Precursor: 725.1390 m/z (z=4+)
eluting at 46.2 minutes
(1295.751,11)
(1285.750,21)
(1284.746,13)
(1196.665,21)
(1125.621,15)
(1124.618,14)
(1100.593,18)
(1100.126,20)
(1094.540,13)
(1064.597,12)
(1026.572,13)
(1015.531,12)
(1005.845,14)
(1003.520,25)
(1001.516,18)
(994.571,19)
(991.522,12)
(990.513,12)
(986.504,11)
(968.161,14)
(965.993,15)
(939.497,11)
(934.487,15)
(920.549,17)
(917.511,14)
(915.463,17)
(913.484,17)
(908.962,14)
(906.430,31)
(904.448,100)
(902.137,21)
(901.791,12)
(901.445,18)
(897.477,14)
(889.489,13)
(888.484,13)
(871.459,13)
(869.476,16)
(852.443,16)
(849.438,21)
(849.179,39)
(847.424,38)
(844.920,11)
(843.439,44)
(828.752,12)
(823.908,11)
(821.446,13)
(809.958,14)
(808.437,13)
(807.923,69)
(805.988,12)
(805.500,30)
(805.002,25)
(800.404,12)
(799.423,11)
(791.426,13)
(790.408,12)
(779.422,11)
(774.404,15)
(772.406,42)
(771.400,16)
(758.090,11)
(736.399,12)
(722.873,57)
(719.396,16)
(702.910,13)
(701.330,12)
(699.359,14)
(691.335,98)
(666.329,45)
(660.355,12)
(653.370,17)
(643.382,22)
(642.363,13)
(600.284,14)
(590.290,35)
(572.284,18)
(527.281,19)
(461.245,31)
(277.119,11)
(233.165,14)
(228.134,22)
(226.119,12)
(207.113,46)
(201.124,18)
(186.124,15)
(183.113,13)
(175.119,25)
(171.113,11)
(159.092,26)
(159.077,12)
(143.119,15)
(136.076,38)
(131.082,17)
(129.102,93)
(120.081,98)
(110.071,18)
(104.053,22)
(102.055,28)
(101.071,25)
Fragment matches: y1 +R = 175.119; y4 +SQA = 461.245; y5 +E = 590.290; y6 +T = 691.335; y7 +V = 790.408; y8 +G = 847.424; y9 +G = 904.448; y10 +V = 1003.520; y20++ = 1064.597; b3 +GAV = 228.134; b6 +EGW = 600.284; b7 +V = 699.359; b11 = 1124.618; b16++ = 809.958; y5-H2O = 572.284; y7-H2O = 772.406; y10-NH3 = 986.504; b18-NH3++ = 939.497; a2 = 101.071; int PGNILF = 642.363; E immonium = 102.055; F immonium = 120.081; W immonium = 159.092; b11 iso1 = 1125.621
Putative peptide: GAVEGWVAVVRPGNILFEVGGVTESQAR [secure]
Calculated monoisotopic mass: 2896.5195 Da
Precursor mass error: +2.5 ppm
Share of listed intensity explained: 34%
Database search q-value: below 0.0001
Protein match: Large ribosomal subunit protein uL16 (rplP, B2UMT2)
Protein positions: 89-116
Taxon: Akkermansia muciniphila
Observed mass: 2896.527 Da

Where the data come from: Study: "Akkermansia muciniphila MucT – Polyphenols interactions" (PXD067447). Sample from Akkermansia muciniphila ATCC BAA-835. Conditions of this sample: strain: MucT (ATCC BAA-835); material: cells; medium: basal medium; treatment: vehicle control; time: 12 h. Protein digestion was performed with trypsin. Setup: Orbitrap Exploris 480, HCD.